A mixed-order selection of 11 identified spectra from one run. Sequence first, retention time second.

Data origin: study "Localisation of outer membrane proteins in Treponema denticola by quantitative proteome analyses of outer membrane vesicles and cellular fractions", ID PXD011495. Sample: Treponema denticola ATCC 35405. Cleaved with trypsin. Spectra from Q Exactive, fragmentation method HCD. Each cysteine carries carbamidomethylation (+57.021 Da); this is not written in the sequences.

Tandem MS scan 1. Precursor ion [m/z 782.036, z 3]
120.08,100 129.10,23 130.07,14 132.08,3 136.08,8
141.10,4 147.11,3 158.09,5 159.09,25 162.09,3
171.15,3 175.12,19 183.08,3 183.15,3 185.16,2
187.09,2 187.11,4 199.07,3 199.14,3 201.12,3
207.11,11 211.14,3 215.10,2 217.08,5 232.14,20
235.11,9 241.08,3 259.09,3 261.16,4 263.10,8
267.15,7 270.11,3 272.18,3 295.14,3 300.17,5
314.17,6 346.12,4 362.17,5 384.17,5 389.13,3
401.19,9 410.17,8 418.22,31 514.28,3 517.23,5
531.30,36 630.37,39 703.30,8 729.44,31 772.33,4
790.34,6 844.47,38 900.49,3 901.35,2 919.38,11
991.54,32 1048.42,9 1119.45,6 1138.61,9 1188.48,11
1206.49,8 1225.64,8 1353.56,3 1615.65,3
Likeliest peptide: KTGDDWSEEASFFDVVLWGR
How sure: high
What each peak is:
ion	m/z
imm. F	120.08
y1-NH3	158.09
imm. W	159.09
internal VV-CO	171.15
y1	175.12
internal DV-CO	187.11
internal SE-H2O	199.07
internal VV	199.14
internal SF-CO	207.11
internal DV	215.10
internal SE	217.08
y2	232.14
internal SF	235.11
internal EE-H2O	241.08
internal EE	259.09
internal FD	263.10
internal FF-CO	267.15
internal LW-CO	272.18
internal FF	295.14
internal LW	300.17
internal DVV	314.17
internal SEE	346.12
internal FDV	362.17
internal TGDD	389.13
y3-NH3	401.19
internal FFD	410.17
y3	418.22
y4-NH3	514.28
b5	517.23
y4	531.30
y5	630.37
b6	703.30
y6	729.44
b7-H2O	772.33
b7	790.34
y7	844.47
b8	919.38
y8	991.54
b9	1048.42
b10	1119.45
y9	1138.61
b11-H2O	1188.48
b11	1206.49
y10	1225.64
b12	1353.56
b14	1615.65
Recorded at 80.5 min

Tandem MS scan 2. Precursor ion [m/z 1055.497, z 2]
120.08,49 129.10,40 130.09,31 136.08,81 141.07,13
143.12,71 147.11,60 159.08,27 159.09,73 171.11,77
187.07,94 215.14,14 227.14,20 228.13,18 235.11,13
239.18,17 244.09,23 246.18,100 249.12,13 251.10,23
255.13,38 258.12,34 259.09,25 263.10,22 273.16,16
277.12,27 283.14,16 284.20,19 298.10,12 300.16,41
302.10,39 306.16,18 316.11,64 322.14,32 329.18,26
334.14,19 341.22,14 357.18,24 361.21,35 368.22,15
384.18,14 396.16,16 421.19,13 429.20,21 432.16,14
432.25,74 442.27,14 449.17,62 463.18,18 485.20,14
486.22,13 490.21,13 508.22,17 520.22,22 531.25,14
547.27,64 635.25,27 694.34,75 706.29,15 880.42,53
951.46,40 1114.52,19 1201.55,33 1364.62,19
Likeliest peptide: GLIGEEFYSYAWFDADVK
How sure: high
What each peak is:
ion	m/z
imm. F	120.08
y1-H2O	129.10
y1-NH3	130.09
imm. Y	136.08
a2	143.12
y1	147.11
internal GE-CO	159.08
imm. W	159.09
b2	171.11
internal GE	187.07
internal YA	235.11
y2	246.18
internal EF-CO	249.12
internal YS	251.10
internal AW	258.12
internal FD	263.10
internal EF	277.12
b3	284.20
internal GEE-H2O	298.10
internal IGE	300.16
internal DAD	302.10
internal GEE	316.11
internal SYA	322.14
internal FDA	334.14
b4	341.22
y3	361.21
internal YAW	421.19
internal IGEE	429.20
y4	432.25
internal FDAD	449.17
internal GEEF	463.18
internal YSYA	485.20
internal SYAW	508.22
internal AWFD	520.22
y5	547.27
y6	694.34
y7	880.42
y8	951.46
y9	1114.52
y10	1201.55
y11	1364.62
Recorded at 79.8 min

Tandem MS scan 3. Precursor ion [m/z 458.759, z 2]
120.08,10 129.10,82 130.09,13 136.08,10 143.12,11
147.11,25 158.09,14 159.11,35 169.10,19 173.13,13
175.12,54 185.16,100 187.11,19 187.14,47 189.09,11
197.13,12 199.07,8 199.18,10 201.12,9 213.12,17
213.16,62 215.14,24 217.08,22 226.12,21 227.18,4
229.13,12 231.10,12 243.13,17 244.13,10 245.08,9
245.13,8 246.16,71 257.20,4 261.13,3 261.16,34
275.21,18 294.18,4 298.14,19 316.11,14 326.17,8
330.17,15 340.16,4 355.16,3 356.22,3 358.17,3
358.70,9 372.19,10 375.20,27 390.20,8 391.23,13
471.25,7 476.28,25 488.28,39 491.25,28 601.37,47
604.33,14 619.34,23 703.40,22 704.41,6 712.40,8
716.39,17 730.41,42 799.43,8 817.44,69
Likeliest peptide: VSELLEAR
How sure: high
What each peak is:
ion	m/z
y1-NH3	158.09
a2	159.11
b2-H2O	169.10
y1	175.12
b2	187.11
y2-NH3	229.13
y2	246.16
b3-H2O	298.14
internal SEL	330.17
internal ELL	356.22
y3-NH3	358.17
y3	375.20
y4-NH3	471.25
y4	488.28
y5	601.37
y6-H2O	712.40
y6	730.41
y7-H2O	799.43
y7	817.44
Likely also present: VLVLTENK, charge 2, m/z 458.28; its peaks: y1 147.11, b2 213.16, y2 261.16, y3 390.20, y4 491.25, y5 604.33, y6 703.40
Recorded at 41.8 min

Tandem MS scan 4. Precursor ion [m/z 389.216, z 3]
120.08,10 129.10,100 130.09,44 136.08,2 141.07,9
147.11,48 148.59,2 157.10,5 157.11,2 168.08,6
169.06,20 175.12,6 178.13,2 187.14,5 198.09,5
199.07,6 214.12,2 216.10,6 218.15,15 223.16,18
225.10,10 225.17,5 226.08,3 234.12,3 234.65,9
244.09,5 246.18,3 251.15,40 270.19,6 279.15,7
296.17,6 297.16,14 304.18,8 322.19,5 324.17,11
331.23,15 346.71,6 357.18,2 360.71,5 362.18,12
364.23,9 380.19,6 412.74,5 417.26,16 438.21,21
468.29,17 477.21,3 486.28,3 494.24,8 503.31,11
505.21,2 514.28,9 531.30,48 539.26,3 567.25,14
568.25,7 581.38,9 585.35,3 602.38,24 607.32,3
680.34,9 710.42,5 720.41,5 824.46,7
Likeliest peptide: QGGVNELHLAK
How sure: high
What each peak is:
ion	m/z
y1-H2O	129.10
y1-NH3	130.09
y1	147.11
b2-H2O	168.08
b2-NH3	169.06
internal GGV	214.12
y2	218.15
b3-H2O	225.10
b3-NH3	226.08
y4^2	234.65
internal HLA	322.19
b4-H2O	324.17
y3	331.23
y6-H2O^2	346.71
internal NEL	357.18
internal ELH-H2O	362.18
internal LHL	364.23
internal ELH	380.19
y7^2	412.74
b5-H2O	438.21
y4	468.29
internal NELH	494.24
b6-H2O	567.25
y5	581.38
b7-H2O	680.34
y6	710.42
y7	824.46
Recorded at 35.4 min

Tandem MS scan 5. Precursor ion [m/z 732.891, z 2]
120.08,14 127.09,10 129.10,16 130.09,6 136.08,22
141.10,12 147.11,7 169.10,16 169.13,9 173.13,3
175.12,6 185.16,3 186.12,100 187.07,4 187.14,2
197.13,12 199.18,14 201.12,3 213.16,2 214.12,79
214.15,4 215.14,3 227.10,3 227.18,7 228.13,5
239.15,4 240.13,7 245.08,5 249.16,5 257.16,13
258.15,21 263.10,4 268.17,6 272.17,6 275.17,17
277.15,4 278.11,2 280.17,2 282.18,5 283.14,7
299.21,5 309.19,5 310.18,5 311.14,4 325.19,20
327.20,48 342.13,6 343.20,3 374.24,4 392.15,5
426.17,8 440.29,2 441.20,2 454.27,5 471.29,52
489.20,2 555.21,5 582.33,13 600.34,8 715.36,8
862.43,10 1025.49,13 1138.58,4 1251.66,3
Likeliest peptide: NVLIYFDEPVQK
How sure: high
What each peak is:
ion	m/z
imm. F	120.08
y1-H2O	129.10
y1-NH3	130.09
imm. Y	136.08
y1	147.11
internal PV-CO	169.13
internal VL-CO	185.16
a2	186.12
internal PV	197.13
internal LI-CO	199.18
internal VL	213.16
b2	214.12
internal EP	227.10
internal LI	227.18
internal VQ	228.13
internal DE	245.08
internal IY-CO	249.16
y2-H2O	257.16
y2-NH3	258.15
internal FD	263.10
y2	275.17
internal IY	277.15
internal YF-CO	283.14
a3	299.21
b3-H2O	309.19
b3-NH3	310.18
internal YF	311.14
internal PVQ	325.19
b3	327.20
internal DEP	342.13
y3	374.24
internal FDE	392.15
internal YFD	426.17
b4	440.29
y4-NH3	454.27
y4	471.29
internal FDEP	489.20
internal YFDE	555.21
y5-H2O	582.33
y5	600.34
y6	715.36
y7	862.43
y8	1025.49
y9	1138.58
y10	1251.66
Recorded at 74.5 min

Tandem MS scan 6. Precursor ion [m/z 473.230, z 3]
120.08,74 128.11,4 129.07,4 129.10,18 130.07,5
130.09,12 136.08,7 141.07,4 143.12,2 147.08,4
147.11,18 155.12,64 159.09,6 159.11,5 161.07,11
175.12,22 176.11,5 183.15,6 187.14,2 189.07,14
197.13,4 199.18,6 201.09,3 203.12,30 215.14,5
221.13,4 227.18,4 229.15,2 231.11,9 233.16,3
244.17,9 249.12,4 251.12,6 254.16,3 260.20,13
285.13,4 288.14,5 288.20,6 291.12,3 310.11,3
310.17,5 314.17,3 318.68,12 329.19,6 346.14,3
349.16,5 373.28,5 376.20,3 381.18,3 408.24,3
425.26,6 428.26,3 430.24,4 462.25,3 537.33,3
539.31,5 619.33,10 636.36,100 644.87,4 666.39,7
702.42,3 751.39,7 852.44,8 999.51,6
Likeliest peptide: VMGMFTDPNHLR
How sure: high
What each peak is:
ion	m/z
imm. F	120.08
internal MG-CO	161.07
y1	175.12
internal MG	189.07
a2	203.12
internal FT-CO	221.13
b2	231.11
internal FT	249.12
b3	288.14
y2	288.20
y5-NH3^2	310.17
y5^2	318.68
internal PNH	349.16
y6^2	376.20
y3-NH3	408.24
y3	425.26
internal PNHL	462.25
y4	539.31
y5-NH3	619.33
y5	636.36
y6	751.39
y7	852.44
y8	999.51
Recorded at 56.7 min

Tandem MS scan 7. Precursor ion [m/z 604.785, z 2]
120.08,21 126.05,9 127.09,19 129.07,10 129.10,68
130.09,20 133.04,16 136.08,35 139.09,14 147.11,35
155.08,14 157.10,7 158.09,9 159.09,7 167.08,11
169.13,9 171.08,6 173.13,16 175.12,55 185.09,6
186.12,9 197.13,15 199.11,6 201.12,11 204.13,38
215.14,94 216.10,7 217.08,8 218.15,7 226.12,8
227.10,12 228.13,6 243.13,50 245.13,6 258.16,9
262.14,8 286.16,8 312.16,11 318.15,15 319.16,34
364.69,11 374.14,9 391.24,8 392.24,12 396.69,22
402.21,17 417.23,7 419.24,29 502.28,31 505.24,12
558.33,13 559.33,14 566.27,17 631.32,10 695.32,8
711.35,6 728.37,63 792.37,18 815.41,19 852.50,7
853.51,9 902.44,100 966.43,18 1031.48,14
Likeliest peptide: LESSPEM(ox)PFR
How sure: high
What each peak is:
ion	m/z
imm. F	120.08
y1-NH3	158.09
y1	175.12
a2	215.14
b2	243.13
b3-H2O	312.16
y6-CH4SO^2	364.69
internal PEM(ox)	374.14
y6^2	396.69
y3-NH3	402.21
y3	419.24
y4-CH4SO	502.28
y4	566.27
y5-CH4SO	631.32
y5	695.32
y6-CH4SO	728.37
y6	792.37
y7-CH4SO	815.41
y8-CH4SO	902.44
y8	966.43
y9-CH4SO	1031.48
Recorded at 41.1 min

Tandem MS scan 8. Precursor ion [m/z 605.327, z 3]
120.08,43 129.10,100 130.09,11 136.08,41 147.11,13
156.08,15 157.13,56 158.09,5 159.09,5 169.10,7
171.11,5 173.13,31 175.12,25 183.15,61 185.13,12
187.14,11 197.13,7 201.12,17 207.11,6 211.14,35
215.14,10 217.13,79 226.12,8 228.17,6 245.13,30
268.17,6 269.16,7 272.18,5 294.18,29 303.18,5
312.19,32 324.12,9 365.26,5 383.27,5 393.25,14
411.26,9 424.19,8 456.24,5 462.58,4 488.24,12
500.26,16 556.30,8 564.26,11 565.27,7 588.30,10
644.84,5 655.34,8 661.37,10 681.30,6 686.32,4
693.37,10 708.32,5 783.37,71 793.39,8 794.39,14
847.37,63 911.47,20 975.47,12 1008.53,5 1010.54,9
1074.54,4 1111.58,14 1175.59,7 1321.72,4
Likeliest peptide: AIPFPITVKPADNM(ox)GAR
How sure: high
What each peak is:
ion	m/z
imm. F	120.08
a2	157.13
y1-NH3	158.09
y1	175.12
b2	185.13
internal PIT-H2O	294.18
y3	303.18
internal PIT	312.19
internal PITV	411.26
y8^2	424.19
y9-CH4SO^2	456.24
y9^2	488.24
y5-CH4SO	500.26
y11-CH4SO^2	556.30
y5	564.26
y11^2	588.30
y12^2	644.84
y13-CH4SO^2	661.37
y7-CH4SO	686.32
y13^2	693.37
y8-CH4SO	783.37
y8	847.37
y9-CH4SO	911.47
y9	975.47
y10-CH4SO	1010.54
y10	1074.54
y11-CH4SO	1111.58
y11	1175.59
y13-CH4SO	1321.72
Recorded at 64.3 min

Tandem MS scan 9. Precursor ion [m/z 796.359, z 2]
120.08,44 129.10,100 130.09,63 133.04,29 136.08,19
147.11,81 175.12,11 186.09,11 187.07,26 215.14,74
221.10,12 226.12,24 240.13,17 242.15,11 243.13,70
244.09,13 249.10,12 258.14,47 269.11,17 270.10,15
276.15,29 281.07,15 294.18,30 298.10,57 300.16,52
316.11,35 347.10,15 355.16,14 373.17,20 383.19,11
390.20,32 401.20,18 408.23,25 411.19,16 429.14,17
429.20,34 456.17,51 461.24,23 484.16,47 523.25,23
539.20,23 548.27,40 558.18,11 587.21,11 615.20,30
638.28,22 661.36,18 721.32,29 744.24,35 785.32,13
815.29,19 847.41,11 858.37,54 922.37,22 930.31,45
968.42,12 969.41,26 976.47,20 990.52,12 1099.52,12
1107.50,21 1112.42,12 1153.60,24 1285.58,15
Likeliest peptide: IEGEIQHM(ox)DDNFK
How sure: high
What each peak is:
ion	m/z
imm. F	120.08
y1-H2O	129.10
y1-NH3	130.09
y1	147.11
a2	215.14
b2	243.13
y2	294.18
b3	300.16
internal EGE	316.11
a4	401.20
y3	408.23
b4-H2O	411.19
b4	429.20
y4	523.25
y5	638.28
y6-CH4SO	721.32
y6	785.32
y7-CH4SO	858.37
y7	922.37
y9-CH4SO	1099.52
y11-CH4SO	1285.58
Recorded at 33.8 min

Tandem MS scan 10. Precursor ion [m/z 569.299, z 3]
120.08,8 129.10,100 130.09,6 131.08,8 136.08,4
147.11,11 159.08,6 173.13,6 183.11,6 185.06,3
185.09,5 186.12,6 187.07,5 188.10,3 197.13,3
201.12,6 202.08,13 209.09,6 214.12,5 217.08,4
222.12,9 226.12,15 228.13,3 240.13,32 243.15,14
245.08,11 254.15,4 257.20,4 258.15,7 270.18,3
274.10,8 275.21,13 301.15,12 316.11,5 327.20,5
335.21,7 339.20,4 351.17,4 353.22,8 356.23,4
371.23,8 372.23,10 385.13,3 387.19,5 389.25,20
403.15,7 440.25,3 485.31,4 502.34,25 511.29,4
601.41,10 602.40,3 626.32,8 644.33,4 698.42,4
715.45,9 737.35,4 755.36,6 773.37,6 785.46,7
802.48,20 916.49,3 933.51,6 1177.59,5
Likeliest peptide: EKLSADEMSNVLNKK
How sure: high
What each peak is:
ion	m/z
y1-H2O	129.10
y1-NH3	130.09
internal SA-CO	131.08
y1	147.11
internal SA	159.08
internal LS-CO	173.13
internal LS-H2O	183.11
internal NV-CO	186.12
internal AD	187.07
internal LS	201.12
internal SN	202.08
internal NV	214.12
internal DE-CO	217.08
internal LN	228.13
b2-H2O	240.13
internal NK	243.15
internal DE	245.08
y2-H2O	257.20
b2	258.15
internal SAD	274.10
y2	275.21
internal SNV	301.15
internal ADE	316.11
internal NVL	327.20
b3-H2O	353.22
internal LNK	356.23
b3	371.23
y3-NH3	372.23
b7^2	387.19
y3	389.25
internal SADE	403.15
b4-H2O	440.25
y4-NH3	485.31
y4	502.34
b5-H2O	511.29
y5	601.41
b6-H2O	626.32
b6	644.33
y6-NH3	698.42
y6	715.45
b7-H2O	755.36
b7	773.37
y7-NH3	785.46
y7	802.48
y8-NH3	916.49
y8	933.51
y10	1177.59
Recorded at 45.3 min

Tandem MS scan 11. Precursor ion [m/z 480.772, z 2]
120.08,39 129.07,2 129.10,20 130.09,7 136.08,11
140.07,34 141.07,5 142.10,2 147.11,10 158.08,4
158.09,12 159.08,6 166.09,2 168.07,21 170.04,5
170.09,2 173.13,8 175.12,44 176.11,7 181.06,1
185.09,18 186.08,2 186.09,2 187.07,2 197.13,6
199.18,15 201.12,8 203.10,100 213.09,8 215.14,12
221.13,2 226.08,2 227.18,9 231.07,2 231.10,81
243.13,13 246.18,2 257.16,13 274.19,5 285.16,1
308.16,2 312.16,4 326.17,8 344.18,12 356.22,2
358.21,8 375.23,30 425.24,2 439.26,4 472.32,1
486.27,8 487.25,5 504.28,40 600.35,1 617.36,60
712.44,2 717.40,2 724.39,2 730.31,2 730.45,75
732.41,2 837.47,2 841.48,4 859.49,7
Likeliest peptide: TELLETVR
How sure: high
What each peak is:
ion	m/z
y1-NH3	158.09
internal TV-CO	173.13
y1	175.12
internal LL-CO	199.18
internal TV	201.12
a2	203.10
b2-H2O	213.09
internal EL-CO	215.14
internal LL	227.18
b2	231.10
internal EL	243.13
y2-NH3	257.16
y2	274.19
b3-H2O	326.17
b3	344.18
internal ELL	356.22
y3-NH3	358.21
y3	375.23
b4-H2O	439.26
y4-H2O	486.27
y4-NH3	487.25
y4	504.28
y5	617.36
y6-H2O	712.44
y6	730.45
y7-H2O	841.48
y7	859.49
Recorded at 48.1 min